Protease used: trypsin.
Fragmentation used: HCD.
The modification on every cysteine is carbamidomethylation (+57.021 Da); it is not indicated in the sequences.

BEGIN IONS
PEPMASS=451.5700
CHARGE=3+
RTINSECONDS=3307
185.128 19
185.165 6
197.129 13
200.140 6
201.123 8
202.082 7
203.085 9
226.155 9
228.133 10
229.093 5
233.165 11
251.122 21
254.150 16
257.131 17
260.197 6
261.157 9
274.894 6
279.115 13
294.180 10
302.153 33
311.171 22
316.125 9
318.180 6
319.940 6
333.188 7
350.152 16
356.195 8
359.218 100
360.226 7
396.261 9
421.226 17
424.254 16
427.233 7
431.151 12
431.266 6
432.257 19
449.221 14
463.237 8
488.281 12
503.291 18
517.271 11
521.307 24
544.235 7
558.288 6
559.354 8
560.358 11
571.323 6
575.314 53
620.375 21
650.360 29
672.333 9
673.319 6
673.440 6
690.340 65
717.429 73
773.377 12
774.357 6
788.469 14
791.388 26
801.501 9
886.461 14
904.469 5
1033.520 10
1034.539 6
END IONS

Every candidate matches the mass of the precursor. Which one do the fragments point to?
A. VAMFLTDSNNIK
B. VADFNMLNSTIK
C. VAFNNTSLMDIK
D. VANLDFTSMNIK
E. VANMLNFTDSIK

Best fit: A

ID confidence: 0.99
Peak identities:
690.340 y6
575.314 y5
302.153 b3
791.388 y7
421.226 a4
350.152 int. AMF
886.461 y8-H2O
449.221 b4
773.377 y7-H2O
431.151 int. DSNN
488.281 y4
517.271 y9-H2O++
1033.520 y9-H2O
672.333 y6-H2O
316.125 int. SNN
463.237 int. AMFL
774.357 y7-NH3
260.197 y2
558.288 y5-NH3
673.319 y6-NH3
904.469 y8